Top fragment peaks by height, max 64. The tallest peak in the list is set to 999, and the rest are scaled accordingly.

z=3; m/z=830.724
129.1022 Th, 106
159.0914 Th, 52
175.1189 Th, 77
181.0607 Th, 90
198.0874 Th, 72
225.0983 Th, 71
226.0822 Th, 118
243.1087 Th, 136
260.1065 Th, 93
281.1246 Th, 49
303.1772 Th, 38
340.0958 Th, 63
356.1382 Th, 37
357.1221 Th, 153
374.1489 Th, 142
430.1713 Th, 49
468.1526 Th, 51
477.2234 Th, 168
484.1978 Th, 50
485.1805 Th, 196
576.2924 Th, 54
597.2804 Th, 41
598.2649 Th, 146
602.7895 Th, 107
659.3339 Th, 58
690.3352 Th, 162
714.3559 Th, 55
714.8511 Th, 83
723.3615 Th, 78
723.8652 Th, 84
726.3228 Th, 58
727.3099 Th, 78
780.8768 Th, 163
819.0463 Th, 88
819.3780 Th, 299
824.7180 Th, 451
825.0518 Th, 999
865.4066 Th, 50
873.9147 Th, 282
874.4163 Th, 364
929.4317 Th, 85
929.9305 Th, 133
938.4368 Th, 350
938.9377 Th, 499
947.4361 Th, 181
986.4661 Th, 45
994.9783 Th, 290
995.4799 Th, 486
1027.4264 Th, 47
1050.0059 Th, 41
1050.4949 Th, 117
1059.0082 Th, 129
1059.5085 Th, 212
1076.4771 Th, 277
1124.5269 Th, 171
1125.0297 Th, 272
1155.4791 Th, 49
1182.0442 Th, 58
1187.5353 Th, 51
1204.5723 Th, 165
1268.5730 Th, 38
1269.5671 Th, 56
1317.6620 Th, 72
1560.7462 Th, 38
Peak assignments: 175.12 y1, 303.18 y2, 477.22 y3, 576.29 y4, 690.34 y5, 819.38 y6, 947.44 y7, 1076.48 y8, 1204.57 y9, 602.79 y9²⁺, 1317.66 y10, 659.33 y10²⁺, 723.36 y11²⁺, 1560.75 y12, 780.88 y12²⁺, 873.91 y13²⁺, 938.44 y14²⁺, 994.98 y15²⁺, 1059.01 y16²⁺, 1124.53 y17²⁺, 243.11 b2, 374.15 b3, 929.43 y7-H2O, 714.36 y11-H2O²⁺, 714.85 y11-NH3²⁺, 865.41 y13-NH3²⁺, 929.93 y14-NH3²⁺, 986.47 y15-NH3²⁺, 1050.01 y16-H2O²⁺, 1050.49 y16-NH3²⁺, 225.10 b2-H2O, 226.08 b2-NH3, 356.14 b3-H2O, 357.12 b3-NH3, 484.20 b4-H2O, 485.18 b4-NH3, 597.28 b5-H2O, 598.26 b5-NH3, 726.32 b6-H2O, 727.31 b6-NH3, 1027.43 b8-H2O, 1155.48 b9-H2O, 1268.57 b10-H2O, 1269.57 b10-NH3, 824.72 p-H2O³⁺, 825.05 p-NH3³⁺, 260.11 internal MQ, 430.17 internal WDQ, 159.09 imm. W, 723.87 y11²⁺ isotope, 874.42 y13²⁺ isotope, 938.94 y14²⁺ isotope, 995.48 y15²⁺ isotope, 1059.51 y16²⁺ isotope, 1125.03 y17²⁺ isotope
Peptide call: QNMQLEWDQLKEQENVC(pam)QR (90%)
Formula: C103H164N32O36S2
Calculated mass: 2489.1427 Da
Matched intensity: 93%
Protein match: Chromosome condensation protein dpy-27 (dpy-27, P48996)
Location: 449-467
Species: Caenorhabditis elegans
Order not fixed by the main ion series: Q1-N2

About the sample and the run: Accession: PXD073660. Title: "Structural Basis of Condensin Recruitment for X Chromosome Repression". Sampled organism(s): Caenorhabditis elegans. The sample: treatment: BS3 cross-linking; dose: 0.5 mM BS3; extract: in-gel trypsin digest of cross-linked bands. Protease used: trypsin. The peptides were measured on Orbitrap Ascend.